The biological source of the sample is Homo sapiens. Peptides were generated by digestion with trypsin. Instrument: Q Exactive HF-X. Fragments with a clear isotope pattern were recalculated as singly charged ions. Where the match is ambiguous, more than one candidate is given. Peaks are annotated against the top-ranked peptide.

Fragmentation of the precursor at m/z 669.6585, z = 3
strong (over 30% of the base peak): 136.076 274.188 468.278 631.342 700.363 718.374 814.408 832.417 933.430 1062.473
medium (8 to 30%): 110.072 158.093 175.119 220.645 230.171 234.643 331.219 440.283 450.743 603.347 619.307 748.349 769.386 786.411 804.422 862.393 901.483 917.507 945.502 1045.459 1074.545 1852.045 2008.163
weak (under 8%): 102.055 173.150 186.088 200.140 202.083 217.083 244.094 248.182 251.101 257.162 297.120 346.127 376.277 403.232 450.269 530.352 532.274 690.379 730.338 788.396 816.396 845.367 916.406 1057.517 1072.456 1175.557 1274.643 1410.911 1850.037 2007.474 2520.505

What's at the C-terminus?
Arginine, i.e. R.

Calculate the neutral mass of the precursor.
Taking the proton mass 1.00728 off the m/z and then multiplying by 3 gives 2005.954 Da.

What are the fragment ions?
102.055 (Imm-E), 110.072 (Imm-H), 136.076 (Imm-Y), 158.093 (y1-NH3), 175.119 (y1), 186.088 (AN internal), 202.083 (SN internal), 217.083 (ES internal), 230.171 (cleaved tag), 234.643 (b2²⁺), 244.094 (NE internal), 251.101 (YS internal), 257.162 (y2-NH3), 274.188 (y2), 331.219 (b1), 346.127 (ESE internal), 403.232 (y3), 440.283 (a2), 450.269 (b2-H2O), 468.278 (b2), 532.274 (y4), 603.347 (a3), 619.307 (y5), 631.342 (b3), 690.379 (a4), 700.363 (b4-H2O), 718.374 (b4), 730.338 (y6-H2O), 748.349 (y6), 804.422 (a5), 814.408 (b5-H2O), 832.417 (b5), 845.367 (y7-NH3), 862.393 (y7), 916.406 (y8-NH3), 917.507 (a6), 933.430 (y8), 945.502 (b6), 1057.517 (b7-NH3), 1062.473 (y9), 1074.545 (b7), 1175.557 (y10)

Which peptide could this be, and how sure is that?
[+229.1629]-THYSNIEANESEEVR, near certain